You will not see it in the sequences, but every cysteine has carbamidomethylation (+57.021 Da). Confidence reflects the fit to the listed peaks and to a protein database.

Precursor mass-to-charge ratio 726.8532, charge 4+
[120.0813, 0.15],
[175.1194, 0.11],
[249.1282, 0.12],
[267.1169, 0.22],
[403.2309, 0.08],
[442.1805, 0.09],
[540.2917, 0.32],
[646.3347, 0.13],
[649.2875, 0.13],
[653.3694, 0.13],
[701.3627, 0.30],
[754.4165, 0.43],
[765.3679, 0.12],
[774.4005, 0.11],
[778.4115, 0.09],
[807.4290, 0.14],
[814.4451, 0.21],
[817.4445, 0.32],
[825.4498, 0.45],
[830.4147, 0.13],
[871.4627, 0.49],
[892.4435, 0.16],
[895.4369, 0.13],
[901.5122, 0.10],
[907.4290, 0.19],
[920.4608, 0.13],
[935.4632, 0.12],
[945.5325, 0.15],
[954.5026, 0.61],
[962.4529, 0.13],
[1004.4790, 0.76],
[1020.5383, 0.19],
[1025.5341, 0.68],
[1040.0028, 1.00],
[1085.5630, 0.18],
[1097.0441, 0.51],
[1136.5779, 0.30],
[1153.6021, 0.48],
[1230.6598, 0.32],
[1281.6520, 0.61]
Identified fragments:
  1040.0028 y18++
  1004.4790 y17++
  1025.5341 y9+
  1281.6520 y11+
  954.5026 y8+
  1153.6021 y10+
  825.4498 y7+
  754.4165 y6+
  540.2917 y4+
  1136.5779 y10-NH3+
  267.1169 a2+
  120.0813 immonium F
  895.4369 y15++
  653.3694 y5+
  765.3679 y13-NH3++
  175.1194 y1+
  442.1805 b3+
  403.2309 y3+
Assignment: M[Oxidation]FFDGVLAFADQHQQQAEATLHLDR - almost certain, 99%
Explained intensity: 60%
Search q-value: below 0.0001
Protein: Rhoptry neck protein RON3 (BN1205_064400, V4YW47)
Order not fixed by the main ion series: M1-F3, D4-L7, F9-A10, D11-Q14, L23-D24

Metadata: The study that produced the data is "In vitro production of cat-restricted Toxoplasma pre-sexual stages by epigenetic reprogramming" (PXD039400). Organisms in this study: Homo sapiens and Toxoplasma gondii RH. Experimental condition: strain: RH AP2XII-1 mAID / AP2XI-2 mAID; material: infected human foreskin fibroblast cells; genotype: AP2XII-1 and AP2XI-2 conditional double knockdown (auxin-inducible degron); treatment: indole-3-acetic acid (AP2 depletion); time: 48 h; medium: DMEM with 10% fetal bovine serum. Proteins were subjected to digestion with trypsin. The experiment used Q Exactive HF as its mass spectrometer.